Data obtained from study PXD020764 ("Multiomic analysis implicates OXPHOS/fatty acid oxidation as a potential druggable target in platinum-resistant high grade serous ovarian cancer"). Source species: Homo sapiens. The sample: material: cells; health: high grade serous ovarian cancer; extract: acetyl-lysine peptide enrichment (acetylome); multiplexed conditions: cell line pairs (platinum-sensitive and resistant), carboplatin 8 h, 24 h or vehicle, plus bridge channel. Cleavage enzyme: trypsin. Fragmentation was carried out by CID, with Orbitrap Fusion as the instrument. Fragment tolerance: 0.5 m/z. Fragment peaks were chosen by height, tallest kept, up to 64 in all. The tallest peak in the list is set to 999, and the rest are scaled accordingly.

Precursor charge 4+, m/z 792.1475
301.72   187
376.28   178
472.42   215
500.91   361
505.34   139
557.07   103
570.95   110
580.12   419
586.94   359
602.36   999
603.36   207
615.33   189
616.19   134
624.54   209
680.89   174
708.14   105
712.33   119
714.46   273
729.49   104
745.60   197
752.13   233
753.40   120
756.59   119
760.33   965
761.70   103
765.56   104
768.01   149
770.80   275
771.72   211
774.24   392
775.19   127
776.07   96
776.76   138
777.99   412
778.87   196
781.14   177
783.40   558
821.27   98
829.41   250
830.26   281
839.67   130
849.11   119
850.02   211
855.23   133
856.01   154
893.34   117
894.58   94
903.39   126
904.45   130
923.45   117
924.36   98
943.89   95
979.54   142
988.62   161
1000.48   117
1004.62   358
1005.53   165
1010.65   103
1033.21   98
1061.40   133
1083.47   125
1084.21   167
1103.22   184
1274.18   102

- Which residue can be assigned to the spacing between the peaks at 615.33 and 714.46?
  That is a gap of 99.13, so it matches valine (V) (residue mass 99.07).

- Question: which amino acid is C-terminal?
  Lysine [K].

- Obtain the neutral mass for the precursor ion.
  3164.561 Da, where the mass equals 4 times (m/z − 1.00728).

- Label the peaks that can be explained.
  y1 = 376.28, y2 = 505.34, y3 = 602.36, y3²⁺ = 301.72, y6²⁺ = 472.42, y7 = 1000.48, y7²⁺ = 500.91, y9²⁺ = 580.12, y17²⁺ = 988.62, b4 = 615.33, b5 = 714.46, b6 = 829.41, b10²⁺ = 624.54, b11²⁺ = 680.89, b12²⁺ = 745.60, b17²⁺ = 1004.62, b18²⁺ = 1033.21, b20-H2O²⁺ = 1103.22, y15²⁺ or b15-H2O²⁺ = 903.39, b19²⁺ or y8-H2O = 1083.47, y3 iso1 = 603.36

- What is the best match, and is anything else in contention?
  - [+229.1629]-ASGK[+42.0106]VDPTYGLESSC[+57.0215]IAGTGPDEPEK[+229.1629]: 99%

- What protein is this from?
  SWI/SNF complex subunit SMARCC1 (SMARCC1, Q92922), residues 747 to 772.

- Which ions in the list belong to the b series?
  b4, b5, b6, b10, b11, b12, b17 and b18.

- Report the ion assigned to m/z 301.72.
  The annotation at m/z 301.72 is y3²⁺, which stands for the last 3 residues (PEK), charge 2+.